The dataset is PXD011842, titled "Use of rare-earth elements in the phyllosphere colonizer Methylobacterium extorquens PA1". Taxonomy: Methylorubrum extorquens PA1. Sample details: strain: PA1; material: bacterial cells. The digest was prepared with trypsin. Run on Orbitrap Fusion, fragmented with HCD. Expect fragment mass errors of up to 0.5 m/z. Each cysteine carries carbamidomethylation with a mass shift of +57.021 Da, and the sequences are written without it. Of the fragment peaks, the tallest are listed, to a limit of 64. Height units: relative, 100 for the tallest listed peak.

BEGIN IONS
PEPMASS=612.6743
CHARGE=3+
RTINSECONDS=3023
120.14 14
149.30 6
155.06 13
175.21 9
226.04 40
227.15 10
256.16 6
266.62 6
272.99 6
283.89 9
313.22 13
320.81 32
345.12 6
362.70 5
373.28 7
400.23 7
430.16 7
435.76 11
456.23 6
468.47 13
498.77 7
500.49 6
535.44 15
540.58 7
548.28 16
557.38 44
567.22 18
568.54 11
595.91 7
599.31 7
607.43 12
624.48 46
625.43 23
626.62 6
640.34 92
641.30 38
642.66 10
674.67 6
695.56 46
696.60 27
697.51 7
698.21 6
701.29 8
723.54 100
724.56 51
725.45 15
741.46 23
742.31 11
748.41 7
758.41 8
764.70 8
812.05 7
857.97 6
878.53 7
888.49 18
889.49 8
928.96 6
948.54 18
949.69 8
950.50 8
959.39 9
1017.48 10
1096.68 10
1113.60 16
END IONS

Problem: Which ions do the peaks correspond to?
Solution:
120.14,immonium F
175.21,y(1)
256.16,b(2)
320.81,y(8)+++ or y(5)++
468.47,b(4)
548.28,b(11)++ or y(10)-H2O++
557.38,y(10)++
624.48,b(6)
625.43,b(6) M+1
640.34,y(5)
641.30,y(5) M+1
695.56,a(7)
723.54,b(7)
724.56,b(7) M+1
741.46,y(6) or y(14)++
888.49,y(7)
889.49,y(7) M+1
948.54,b(10)
949.69,b(10) M+1
959.39,y(8)
1113.60,y(10)

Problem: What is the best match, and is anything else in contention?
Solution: RVVLVGVPGAFTPACHR [secure]

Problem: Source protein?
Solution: Glutathione-dependent peroxiredoxin (BK022_06825, A0A1S1P7G3), residues 35 to 51 (shared; other genes: 1).